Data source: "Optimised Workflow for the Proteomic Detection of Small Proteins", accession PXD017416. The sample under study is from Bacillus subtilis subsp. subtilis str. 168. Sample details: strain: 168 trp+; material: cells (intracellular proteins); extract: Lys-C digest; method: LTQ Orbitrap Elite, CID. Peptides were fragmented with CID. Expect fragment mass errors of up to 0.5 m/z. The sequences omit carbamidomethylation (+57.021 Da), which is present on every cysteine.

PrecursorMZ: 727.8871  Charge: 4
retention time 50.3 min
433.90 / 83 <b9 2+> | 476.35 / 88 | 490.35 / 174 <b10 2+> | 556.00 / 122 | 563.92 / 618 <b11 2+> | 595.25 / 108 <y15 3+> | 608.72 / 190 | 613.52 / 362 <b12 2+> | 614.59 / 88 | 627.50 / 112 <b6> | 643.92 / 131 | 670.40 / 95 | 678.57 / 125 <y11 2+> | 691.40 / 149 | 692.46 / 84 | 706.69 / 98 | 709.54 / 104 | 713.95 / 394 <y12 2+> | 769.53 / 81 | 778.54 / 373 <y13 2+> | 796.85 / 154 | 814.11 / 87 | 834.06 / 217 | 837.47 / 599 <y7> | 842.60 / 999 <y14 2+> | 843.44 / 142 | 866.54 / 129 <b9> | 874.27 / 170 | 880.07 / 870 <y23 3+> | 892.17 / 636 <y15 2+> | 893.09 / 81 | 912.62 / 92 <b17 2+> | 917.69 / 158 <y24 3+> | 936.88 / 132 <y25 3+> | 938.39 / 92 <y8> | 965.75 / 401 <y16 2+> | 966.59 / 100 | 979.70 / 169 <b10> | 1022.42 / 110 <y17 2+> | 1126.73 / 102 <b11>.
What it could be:
#1 TGLQARPAALFVQEANRFTSDVFLEK (prob. 99%)
Formula: C131H206N36O39 | Bond coverage: 14 of 25 | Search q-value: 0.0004 | Measured neutral mass: 2907.519 Da | Residues whose order the peaks leave open: Q4-R6, P7-A9, N16-R17, S20-K26